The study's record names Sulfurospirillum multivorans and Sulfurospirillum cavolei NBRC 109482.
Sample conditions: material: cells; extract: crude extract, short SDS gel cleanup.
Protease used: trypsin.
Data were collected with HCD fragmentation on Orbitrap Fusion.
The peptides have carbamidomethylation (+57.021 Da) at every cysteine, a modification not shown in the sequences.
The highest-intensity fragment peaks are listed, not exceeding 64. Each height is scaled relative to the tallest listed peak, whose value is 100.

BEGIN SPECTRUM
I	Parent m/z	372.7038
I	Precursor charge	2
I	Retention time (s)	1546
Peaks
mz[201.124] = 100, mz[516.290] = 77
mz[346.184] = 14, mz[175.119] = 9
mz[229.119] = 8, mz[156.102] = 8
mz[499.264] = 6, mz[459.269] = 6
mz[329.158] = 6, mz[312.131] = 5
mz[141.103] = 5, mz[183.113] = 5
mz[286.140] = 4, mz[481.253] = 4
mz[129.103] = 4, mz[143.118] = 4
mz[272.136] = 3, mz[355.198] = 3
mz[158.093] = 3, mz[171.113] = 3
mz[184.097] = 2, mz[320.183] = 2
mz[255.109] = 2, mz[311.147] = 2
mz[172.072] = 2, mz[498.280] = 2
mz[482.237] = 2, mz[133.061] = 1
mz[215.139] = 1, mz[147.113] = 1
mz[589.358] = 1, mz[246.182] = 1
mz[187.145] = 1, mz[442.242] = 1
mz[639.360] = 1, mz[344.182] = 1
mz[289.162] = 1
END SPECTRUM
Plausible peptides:
#1 DIGLGNR, almost certain, 99%
Modified residues: none
Calculated monoisotopic mass: 743.3926 Da
Error: +0.6 ppm
Cleavages seen: 5 of 6
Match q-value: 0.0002
Neutral mass: 743.393 Da
Residues whose order the peaks leave open: D1-I2
What each peak is:
y1 +R 175.119
y2 +N 289.162
y3 +G 346.184
y4 +L 459.269
y5 +G 516.290
b2 +DI 229.119
b3 +G 286.140
y1-NH3 158.093
y2-NH3 272.136
y3-NH3 329.158
y4-NH3 442.242
y5-NH3 499.264
a2 201.124
IG-CO internal 143.118
IG internal 171.113
GN internal 172.072